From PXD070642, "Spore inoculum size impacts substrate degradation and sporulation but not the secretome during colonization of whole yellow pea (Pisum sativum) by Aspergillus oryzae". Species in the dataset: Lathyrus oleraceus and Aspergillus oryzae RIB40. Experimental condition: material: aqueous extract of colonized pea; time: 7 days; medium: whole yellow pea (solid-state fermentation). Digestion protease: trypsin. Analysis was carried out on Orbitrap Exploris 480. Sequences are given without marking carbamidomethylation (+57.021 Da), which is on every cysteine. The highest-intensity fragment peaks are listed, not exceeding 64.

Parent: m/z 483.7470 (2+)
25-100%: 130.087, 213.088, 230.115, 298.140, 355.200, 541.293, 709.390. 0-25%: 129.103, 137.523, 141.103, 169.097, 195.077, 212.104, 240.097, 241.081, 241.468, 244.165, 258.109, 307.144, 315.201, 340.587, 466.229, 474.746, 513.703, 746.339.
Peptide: QEPAPEAPK 98%
Elemental formula: C42H67N11O15 | Mass error: -2.4 ppm | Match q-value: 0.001 | Protein match: Phosphatidylinositol transfer protein sfh5 (sfh5, Q2UA18) | Location: 404-412 | Residues whose order the peaks leave open: Q1-E2, P3-A4, P5-E6, P8-K9
Identified fragments: 129.103 -> y1-H2O; 130.087 -> y1-NH3; 141.103 -> internal PA-CO; 169.097 -> internal PA; 230.115 -> a2; 240.097 -> b2-H2O; 241.081 -> b2-NH3; 244.165 -> y2; 258.109 -> b2; 298.140 -> internal EPA; 315.201 -> y3; 355.200 -> y7^2; 466.229 -> internal PAPEA; 474.746 -> p-H2O^2; 541.293 -> y5; 709.390 -> y7